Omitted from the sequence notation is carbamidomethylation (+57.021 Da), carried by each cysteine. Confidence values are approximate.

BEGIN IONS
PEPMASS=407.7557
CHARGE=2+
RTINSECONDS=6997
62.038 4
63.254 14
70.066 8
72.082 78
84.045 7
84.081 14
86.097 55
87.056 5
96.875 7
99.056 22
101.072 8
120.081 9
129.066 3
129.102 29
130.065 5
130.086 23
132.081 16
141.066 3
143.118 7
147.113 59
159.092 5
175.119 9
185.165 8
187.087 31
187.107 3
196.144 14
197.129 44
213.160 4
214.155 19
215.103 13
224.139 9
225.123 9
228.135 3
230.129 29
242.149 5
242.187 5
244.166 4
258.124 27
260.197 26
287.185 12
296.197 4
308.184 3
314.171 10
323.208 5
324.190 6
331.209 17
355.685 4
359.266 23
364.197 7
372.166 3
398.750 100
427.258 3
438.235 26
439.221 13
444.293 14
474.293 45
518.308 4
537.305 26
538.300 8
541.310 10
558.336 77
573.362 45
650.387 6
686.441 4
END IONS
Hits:
- QLVDVLK (99%)
Modifications: none | Chemical formula: C37H67N9O11 | Calculated mass: 813.4960 Da | Share of listed intensity explained: 62% | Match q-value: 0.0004
Peak identities:
mz,ion
72.08,V immonium
84.05,Q-NH3 immonium
84.08,K-NH3 immonium
86.10,L/I immonium
101.07,a1
129.10,y1-H2O
130.09,y1-NH3
147.11,y1
185.17,int LV-CO
187.11,int VD-CO
213.16,int LV
214.16,a2
215.10,int VD
224.14,b2-H2O
225.12,b2-NH3
242.15,b2
242.19,y2-H2O
260.20,y2
287.19,y5^2
314.17,int VDV
323.21,b3-H2O
324.19,b3-NH3
359.27,y3
398.75,p-H2O^2
427.26,int LVDV
438.24,b4-H2O
439.22,b4-NH3
474.29,y4
537.31,b5-H2O
573.36,y5
650.39,b6-H2O
686.44,y6
Looks chimeric with: AWNLGVR (2+), giving y1 175.12, b2 258.12, y3 331.21, b3 372.17, y4 444.29, y5 558.34

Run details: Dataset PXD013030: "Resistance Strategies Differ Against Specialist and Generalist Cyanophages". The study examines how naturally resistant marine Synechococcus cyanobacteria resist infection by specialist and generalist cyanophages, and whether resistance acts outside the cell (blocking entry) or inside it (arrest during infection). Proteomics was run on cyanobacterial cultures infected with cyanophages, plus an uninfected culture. Proteins extracted in 2% SDC with sonication, reduced, alkylated and digested twice with trypsin, desalted on C18 tips; label-free reverse-phase nanoLC (180 min gradient) on a Q Exactive Plus, positive mode, top-10 HCD. Digested with trypsin. Fragmentation: HCD.